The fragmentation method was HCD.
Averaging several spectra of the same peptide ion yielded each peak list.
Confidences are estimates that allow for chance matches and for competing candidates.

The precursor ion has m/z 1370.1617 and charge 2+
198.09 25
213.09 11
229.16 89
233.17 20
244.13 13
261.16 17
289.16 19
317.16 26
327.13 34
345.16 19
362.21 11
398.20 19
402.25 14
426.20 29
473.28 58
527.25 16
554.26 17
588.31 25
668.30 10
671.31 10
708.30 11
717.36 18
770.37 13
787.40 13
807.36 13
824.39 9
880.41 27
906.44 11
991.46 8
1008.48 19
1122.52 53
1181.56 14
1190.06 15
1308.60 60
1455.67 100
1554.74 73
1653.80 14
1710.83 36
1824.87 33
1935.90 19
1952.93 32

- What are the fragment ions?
  289.16: y2 +NR, 402.25: y3 +L, 473.28: y4 +A, 588.31: y5 +D, 717.36: y6 +E, 880.41: y7 +Y, 1008.48: y8 +Q, 1122.52: y9 +N, 1308.60: y10 +W, 1455.67: y11 +F, 1554.74: y12 +V, 1653.80: y13 +V, 1710.83: y14 +G, 1824.87: y15 +N, 1952.93: y16 +Q, 261.16: b2 +FI, 362.21: b3 +T, 787.40: b7, 991.46: y8-NH3, 1935.90: y16-NH3, 671.31: b6-NH3, 770.37: b7-NH3, 233.17: a2, 213.09: internal PD, 327.13: internal PDN, 426.20: internal PDNV, 554.26: internal PDNVQ, 668.30: internal PDNVQN

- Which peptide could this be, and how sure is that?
    FITPDNVQNGVVFWNQYEDALNR: 99%

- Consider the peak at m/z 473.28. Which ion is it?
  At m/z 473.28: y4, corresponding to the last 4 residues (ALNR), charge 1+.

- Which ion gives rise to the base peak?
  Peak at m/z 1455.67, assigned y11: the last 11 residues (FWNQYEDALNR), charge 1+.